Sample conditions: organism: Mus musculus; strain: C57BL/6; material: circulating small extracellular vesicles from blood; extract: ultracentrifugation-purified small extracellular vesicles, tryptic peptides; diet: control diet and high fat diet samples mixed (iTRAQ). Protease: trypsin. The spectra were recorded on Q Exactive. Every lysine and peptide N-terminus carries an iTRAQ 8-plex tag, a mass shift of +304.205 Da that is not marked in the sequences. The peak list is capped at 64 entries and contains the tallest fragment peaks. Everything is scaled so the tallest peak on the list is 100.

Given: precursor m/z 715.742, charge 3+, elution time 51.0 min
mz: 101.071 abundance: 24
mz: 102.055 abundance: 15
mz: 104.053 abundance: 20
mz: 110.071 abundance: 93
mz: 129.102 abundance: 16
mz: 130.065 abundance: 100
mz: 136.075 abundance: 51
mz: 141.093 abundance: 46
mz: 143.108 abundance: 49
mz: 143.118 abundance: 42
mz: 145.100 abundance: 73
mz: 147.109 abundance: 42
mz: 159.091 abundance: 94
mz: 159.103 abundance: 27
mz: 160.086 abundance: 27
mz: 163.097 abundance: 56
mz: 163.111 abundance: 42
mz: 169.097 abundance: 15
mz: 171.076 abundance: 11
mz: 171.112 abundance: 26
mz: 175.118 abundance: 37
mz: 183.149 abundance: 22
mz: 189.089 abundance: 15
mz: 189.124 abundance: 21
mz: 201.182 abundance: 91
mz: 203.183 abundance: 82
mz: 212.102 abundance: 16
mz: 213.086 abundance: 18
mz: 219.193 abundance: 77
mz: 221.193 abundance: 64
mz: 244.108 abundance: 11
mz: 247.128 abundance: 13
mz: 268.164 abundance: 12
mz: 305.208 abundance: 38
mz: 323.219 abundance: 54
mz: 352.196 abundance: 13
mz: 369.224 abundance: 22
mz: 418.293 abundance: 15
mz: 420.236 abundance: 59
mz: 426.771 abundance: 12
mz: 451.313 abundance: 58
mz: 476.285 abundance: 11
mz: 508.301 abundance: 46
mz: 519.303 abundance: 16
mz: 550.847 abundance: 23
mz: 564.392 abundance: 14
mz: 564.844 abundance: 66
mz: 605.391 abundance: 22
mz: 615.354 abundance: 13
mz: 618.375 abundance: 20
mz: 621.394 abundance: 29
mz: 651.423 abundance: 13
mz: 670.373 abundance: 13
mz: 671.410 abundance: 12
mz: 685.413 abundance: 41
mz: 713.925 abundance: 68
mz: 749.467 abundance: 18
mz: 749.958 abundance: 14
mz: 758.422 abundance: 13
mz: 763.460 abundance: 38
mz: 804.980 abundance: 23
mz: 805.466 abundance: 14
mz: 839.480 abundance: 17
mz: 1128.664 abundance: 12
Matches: {"DKYILQGVTSWGLG": "99%"}
Molecular formula: C85[13C]14H157N23[15N]2O27
Theoretical neutral mass: 2144.2091 Da
Matched intensity: 28%
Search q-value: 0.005
Measured neutral mass: 2144.204 Da
Residues whose order the peaks leave open: T9-G12, L13-G14
Marked peaks:
mz,ion
101.07,Imm-Q
136.08,Imm-Y
159.09,Imm-W
171.11,y2-H2O
189.12,y2
420.24,b1
426.77,b2 2+
508.30,b3 2+
564.84,b4 2+
621.39,b5 2+
685.41,b6 2+
713.93,b7 2+
763.46,b8 2+
804.98,b9-H2O 2+
805.47,b9-NH3 2+